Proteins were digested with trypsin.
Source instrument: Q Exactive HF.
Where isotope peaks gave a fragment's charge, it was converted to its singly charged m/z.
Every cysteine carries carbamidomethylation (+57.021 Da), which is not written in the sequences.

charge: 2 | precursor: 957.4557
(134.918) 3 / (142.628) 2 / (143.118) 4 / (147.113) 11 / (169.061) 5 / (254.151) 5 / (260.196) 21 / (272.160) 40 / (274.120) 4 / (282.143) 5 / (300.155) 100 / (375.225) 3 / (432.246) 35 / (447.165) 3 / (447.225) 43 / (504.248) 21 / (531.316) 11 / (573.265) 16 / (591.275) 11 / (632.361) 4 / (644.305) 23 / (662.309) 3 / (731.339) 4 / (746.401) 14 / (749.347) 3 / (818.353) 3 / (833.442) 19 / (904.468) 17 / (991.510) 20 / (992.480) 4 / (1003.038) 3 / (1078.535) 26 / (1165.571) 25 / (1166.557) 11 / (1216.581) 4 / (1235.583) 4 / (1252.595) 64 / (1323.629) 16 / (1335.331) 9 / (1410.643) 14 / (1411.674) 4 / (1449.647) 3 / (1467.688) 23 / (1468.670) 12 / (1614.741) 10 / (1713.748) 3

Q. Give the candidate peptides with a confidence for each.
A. [Acetyl]-SGLFGSASSSSASNTVGDLK
ID confidence: firm

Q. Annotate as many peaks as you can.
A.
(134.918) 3 [unknown] / (142.628) 2 [unknown] / (143.118) 4 [unknown] / (147.113) 11 [y1] / (169.061) 5 [b2-H2O] / (254.151) 5 [unknown] / (260.196) 21 [y2] / (272.160) 40 [a3] / (274.120) 4 [unknown] / (282.143) 5 [b3-H2O] / (300.155) 100 [b3] / (375.225) 3 [y3] / (432.246) 35 [y4] / (447.165) 3 [unknown] / (447.225) 43 [b4] / (504.248) 21 [b5] / (531.316) 11 [y5] / (573.265) 16 [b6-H2O] / (591.275) 11 [b6] / (632.361) 4 [y6] / (644.305) 23 [b7-H2O] / (662.309) 3 [b7] / (731.339) 4 [b8-H2O] / (746.401) 14 [y7] / (749.347) 3 [b8] / (818.353) 3 [b9-H2O] / (833.442) 19 [y8] / (904.468) 17 [y9] / (991.510) 20 [y10] / (992.480) 4 [unknown] / (1003.038) 3 [unknown] / (1078.535) 26 [y11] / (1165.571) 25 [y12] / (1166.557) 11 [unknown] / (1216.581) 4 [unknown] / (1235.583) 4 [y13-NH3] / (1252.595) 64 [y13] / (1323.629) 16 [y14] / (1335.331) 9 [unknown] / (1410.643) 14 [y15] / (1411.674) 4 [unknown] / (1449.647) 3 [unknown] / (1467.688) 23 [y16] / (1468.670) 12 [unknown] / (1614.741) 10 [y17] / (1713.748) 3 [unknown]

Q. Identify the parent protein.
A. Uncharacterized protein (BJF96_g3847, A0A2J8C7J3), residues 2 to 21.

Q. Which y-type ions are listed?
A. y1, y2, y3, y4, y5, y6, y7, y8, y9, y10, y11, y12, y13, y14, y15, y16 and y17.